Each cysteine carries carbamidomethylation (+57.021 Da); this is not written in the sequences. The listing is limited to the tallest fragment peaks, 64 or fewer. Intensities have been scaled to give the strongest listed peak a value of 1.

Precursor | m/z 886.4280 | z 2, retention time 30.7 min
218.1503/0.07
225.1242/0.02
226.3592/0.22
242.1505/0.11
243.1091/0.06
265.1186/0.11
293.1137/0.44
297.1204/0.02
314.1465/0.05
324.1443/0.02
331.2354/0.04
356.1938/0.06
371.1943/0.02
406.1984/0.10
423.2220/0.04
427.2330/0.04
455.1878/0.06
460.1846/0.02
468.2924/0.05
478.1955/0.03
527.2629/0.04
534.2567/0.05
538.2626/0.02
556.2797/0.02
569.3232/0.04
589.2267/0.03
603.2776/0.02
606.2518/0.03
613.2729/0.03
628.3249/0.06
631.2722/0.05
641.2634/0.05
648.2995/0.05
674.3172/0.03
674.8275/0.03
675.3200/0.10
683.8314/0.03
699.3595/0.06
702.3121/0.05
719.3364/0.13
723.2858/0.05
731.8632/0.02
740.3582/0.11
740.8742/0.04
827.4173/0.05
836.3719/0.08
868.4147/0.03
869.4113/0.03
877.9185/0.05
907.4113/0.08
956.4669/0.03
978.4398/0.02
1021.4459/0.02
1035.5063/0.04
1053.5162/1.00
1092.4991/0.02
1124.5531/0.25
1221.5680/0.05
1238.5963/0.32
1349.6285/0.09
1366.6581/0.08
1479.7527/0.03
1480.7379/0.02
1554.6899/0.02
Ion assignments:
* 218.1503 = y2
* 331.2354 = y3
* 468.2924 = y4
* 628.3249 = y5
* 699.3595 = y6
* 827.4173 = y7
* 956.4669 = y8
* 1053.5162 = y9
* 527.2629 = y9^2+
* 1124.5531 = y10
* 1238.5963 = y11
* 1366.6581 = y12
* 683.8314 = y12^2+
* 1479.7527 = y13
* 293.1137 = b2
* 406.1984 = b3
* 534.2567 = b4
* 648.2995 = b5
* 719.3364 = b6
* 1554.6899 = b13
* 1035.5063 = y9-H2O
* 1221.5680 = y11-NH3
* 1349.6285 = y12-NH3
* 674.8275 = y12-H2O^2+
* 675.3200 = y12-NH3^2+
* 731.8632 = y13-NH3^2+
* 631.2722 = b5-NH3
* 702.3121 = b6-NH3
* 265.1186 = a2
* 877.9185 = p-NH3^2+
* 242.1505 = IQ internal
* 243.1091 = QN internal
* 314.1465 = QNA internal
* 356.1938 = IQN internal
* 371.1943 = EIQ internal
* 427.2330 = IQNA internal
* 723.2858 = PEQACH internal
Best candidate: YEIQNAPEQACHLAK
Confidence: 99%
PTMs: only the fixed ones | Theoretical neutral mass: 1770.8359 Da | Error: +3.1 ppm | Neutral mass: 1770.841 Da | Order taken from the database: Y1-E2, A14-K15

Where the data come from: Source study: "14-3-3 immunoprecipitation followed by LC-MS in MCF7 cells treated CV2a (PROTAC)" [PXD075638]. The origin of the sample is Homo sapiens. Sample details: strain: MCF7; material: cells; extract: pan-14-3-3 immunoprecipitation. The digest was prepared with trypsin. Fragmentation was carried out by HCD, with Orbitrap Exploris 480 as the instrument.